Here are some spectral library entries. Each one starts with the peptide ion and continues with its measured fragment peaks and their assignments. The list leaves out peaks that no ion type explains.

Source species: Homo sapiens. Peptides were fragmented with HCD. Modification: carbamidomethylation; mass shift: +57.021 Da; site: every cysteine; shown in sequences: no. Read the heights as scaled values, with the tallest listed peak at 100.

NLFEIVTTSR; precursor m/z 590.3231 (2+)
120.081[50] (immonium F)
158.093[4] (y1-NH3)
175.119[11] (y1)
200.140[100] (a2)
211.108[5] (b2-NH3)
228.135[25] (b2)
249.124[12] (int(FE-CO))
262.151[4] (y2)
277.119[21] (int(FE))
357.194[11] (b3-H2O)
358.174[9] (b3-NH3)
363.201[6] (y3)
375.203[28] (b3)
390.203[6] (int(LFE))
464.247[30] (y4)
504.246[5] (b4)
545.301[4] (y5-H2O)
563.315[50] (y5)
676.399[45] (y6)
787.433[7] (y7-H2O)
805.443[50] (y7)
952.510[54] (y8)
Certainty: 99%

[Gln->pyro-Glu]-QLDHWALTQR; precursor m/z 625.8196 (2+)
110.072[40] (immonium H)
175.120[21] (y1)
225.099[11] (int(DH-CO))
230.114[6] (int(TQ))
253.094[7] (int(DH))
286.152[6] (y2-NH3)
296.153[5] (int(HW-CO))
303.178[8] (y2)
324.145[5] (int(HW))
387.200[7] (y3-NH3)
404.227[24] (y3)
449.216[72] (a4)
456.248[17] (y7(2+))
459.199[8] (b4-H2O)
477.211[67] (b4)
517.311[31] (y4)
588.349[100] (y5)
616.814[11] (prec-H2O(2+))
617.302[8] (prec-NH3(2+))
635.296[22] (a5)
663.291[23] (b5)
734.329[27] (b6)
757.409[5] (y6-NH3)
774.429[89] (y6)
847.415[7] (b7)
930.454[5] (b8-H2O)
Certainty: 99%

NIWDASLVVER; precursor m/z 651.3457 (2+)
159.092[17] (immonium W)
175.119[12] (y1)
183.113[13] (int(SL-H2O))
200.139[100] (a2)
201.123[2] (int(SL))
228.134[29] (b2)
274.121[2] (int(WD-CO))
302.113[5] (int(WD))
304.159[2] (y2)
403.230[3] (y3)
414.213[2] (b3)
502.296[9] (y4)
529.267[2] (y9-NH3(2+))
615.385[3] (y5)
702.414[12] (y6)
773.452[27] (y7)
888.477[36] (y8)
1056.552[2] (y9-H2O)
1074.557[72] (y9)
Certainty: 99%